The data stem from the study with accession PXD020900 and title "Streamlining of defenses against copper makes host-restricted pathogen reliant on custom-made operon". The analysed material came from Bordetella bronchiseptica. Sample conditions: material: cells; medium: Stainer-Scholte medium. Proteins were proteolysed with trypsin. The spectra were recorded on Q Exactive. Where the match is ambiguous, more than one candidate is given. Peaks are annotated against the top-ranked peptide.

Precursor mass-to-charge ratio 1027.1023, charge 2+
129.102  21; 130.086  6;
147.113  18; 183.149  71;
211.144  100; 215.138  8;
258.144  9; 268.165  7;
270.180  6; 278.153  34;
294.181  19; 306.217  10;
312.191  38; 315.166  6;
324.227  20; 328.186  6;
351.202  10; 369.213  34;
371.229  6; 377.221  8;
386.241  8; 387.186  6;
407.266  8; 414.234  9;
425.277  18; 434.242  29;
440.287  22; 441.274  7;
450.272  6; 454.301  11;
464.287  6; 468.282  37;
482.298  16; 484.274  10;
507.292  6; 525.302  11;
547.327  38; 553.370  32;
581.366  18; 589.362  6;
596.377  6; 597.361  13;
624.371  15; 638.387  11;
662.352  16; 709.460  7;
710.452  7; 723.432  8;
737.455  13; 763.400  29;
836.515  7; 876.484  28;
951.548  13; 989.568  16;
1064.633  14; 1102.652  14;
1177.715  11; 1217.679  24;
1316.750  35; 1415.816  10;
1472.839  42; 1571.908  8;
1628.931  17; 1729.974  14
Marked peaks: y1 at 147.113; y2 at 278.153; y3 at 377.221; y4 at 434.242; y5 at 547.327; y6 at 662.352; y7 at 763.400; y8 at 876.484; y9 at 989.568; y10 at 1102.652; y11 at 1217.679; y12 at 1316.750; y13 at 1415.816; y14 at 1472.839; y15 at 1571.908; y16 at 1628.931; y17 at 1729.974; b2 at 211.144; b3 at 324.227; b4 at 425.277; b5 at 482.298; b6 at 581.366; b7 at 638.387; b8 at 737.455; b9 at 836.515; b10 at 951.548; b11 at 1064.633; b12 at 1177.715; y1-H2O at 129.102; y1-NH3 at 130.086; b3-H2O at 306.217; b4-H2O at 407.266; b5-H2O at 464.287; a2 at 183.149; a5 at 454.301; a6 at 553.370; a8 at 709.460; internal LT at 215.138; internal TGV at 258.144; internal LGV at 270.180; internal PLT-H2O at 294.181; internal PLT at 312.191; internal TGVG at 315.166; internal VDL at 328.186; internal PLTG at 369.213; internal LTGV at 371.229; internal TDLG at 387.186; internal VDLI at 441.274; internal PLTGV at 468.282; internal PLTGVG at 525.302
Proposed peptides:
- LPLTGVGVVDLIITDLGVMK (99%)
Mods: none
Calculated mass: 2052.1905 Da
Error: -0.2 ppm
Matched intensity: 88%
Bonds covered: 18 of 19
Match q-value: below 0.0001
Observed mass: 2052.190 Da